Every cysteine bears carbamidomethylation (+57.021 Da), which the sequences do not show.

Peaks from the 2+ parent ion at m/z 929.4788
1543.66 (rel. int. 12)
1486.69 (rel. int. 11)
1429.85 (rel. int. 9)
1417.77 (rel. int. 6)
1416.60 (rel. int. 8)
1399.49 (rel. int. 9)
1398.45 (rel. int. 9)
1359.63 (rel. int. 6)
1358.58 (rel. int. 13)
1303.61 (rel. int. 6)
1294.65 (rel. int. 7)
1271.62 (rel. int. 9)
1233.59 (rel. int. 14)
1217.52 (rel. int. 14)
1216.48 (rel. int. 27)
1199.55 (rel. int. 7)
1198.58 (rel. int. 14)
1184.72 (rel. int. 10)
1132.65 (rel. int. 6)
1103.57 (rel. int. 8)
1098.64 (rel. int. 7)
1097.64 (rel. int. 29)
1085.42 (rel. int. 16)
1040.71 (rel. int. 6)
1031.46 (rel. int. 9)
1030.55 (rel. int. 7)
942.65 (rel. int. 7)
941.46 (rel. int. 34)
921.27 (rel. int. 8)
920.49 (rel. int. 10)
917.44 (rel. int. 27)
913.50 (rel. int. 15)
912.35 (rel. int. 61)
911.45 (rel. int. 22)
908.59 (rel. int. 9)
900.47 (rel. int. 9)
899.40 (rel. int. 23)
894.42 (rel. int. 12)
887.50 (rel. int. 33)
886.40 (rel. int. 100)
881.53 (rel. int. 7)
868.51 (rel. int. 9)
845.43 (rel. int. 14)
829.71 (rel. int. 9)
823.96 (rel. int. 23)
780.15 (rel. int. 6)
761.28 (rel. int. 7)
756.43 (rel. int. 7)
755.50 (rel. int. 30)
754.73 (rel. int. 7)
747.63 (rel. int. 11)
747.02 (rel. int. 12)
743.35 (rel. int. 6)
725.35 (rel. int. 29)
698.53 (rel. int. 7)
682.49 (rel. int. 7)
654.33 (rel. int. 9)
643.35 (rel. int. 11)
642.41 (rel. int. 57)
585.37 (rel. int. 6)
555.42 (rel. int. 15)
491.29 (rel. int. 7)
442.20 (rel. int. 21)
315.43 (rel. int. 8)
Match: SLVEASSSGVSVLSLCEK[Label:13C(6)], near certain, 99%
Elemental formula: C71[13C]6H134N20O30S
Calculated monoisotopic mass: 1856.9497 Da
Precursor error: -3.6 ppm
Intensity explained: 59%
Cleavages seen: 14 of 17
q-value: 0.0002
Protein's organism: Mus musculus
Peak identities: y3 = 442.20, y4 = 555.42, y5 = 642.41, y5 iso1 = 643.35, b8-H2O = 743.35, y6 = 755.50, y6 iso1 = 756.43, b8 = 761.28, y15²⁺ = 780.15, y16²⁺ = 829.71, y17²⁺ = 886.40, b10-H2O = 899.40, b10-H2O iso1 = 900.47, b10 = 917.44, precursor-H2O²⁺ = 920.49, y8 = 941.46, y8 iso1 = 942.65, y9 = 1040.71, b12-H2O = 1085.42, y10 = 1097.64, y10 iso1 = 1098.64, b12 = 1103.57, y11 = 1184.72, b13-H2O = 1198.58, b13-H2O iso1 = 1199.55, b13 = 1216.48, b13 iso1 = 1217.52, y12 = 1271.62, b14 = 1303.61, y13 = 1358.58, y13 iso1 = 1359.63, b15 = 1416.60, b15 iso1 = 1417.77, y14 = 1429.85

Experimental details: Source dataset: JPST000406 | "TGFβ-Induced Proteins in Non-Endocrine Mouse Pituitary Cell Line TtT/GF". The analysed material came from Mus musculus. Recorded for this sample: strain: TtT/GF; material: cultured cells; silac mix: vehicle (light) and TGFβ (heavy); fraction: fraction 4. The peptides come from proteins digested with trypsin. MS/MS acquired on LTQ Orbitrap. Fragments were measured at unit resolution, so match them within 0.5 m/z.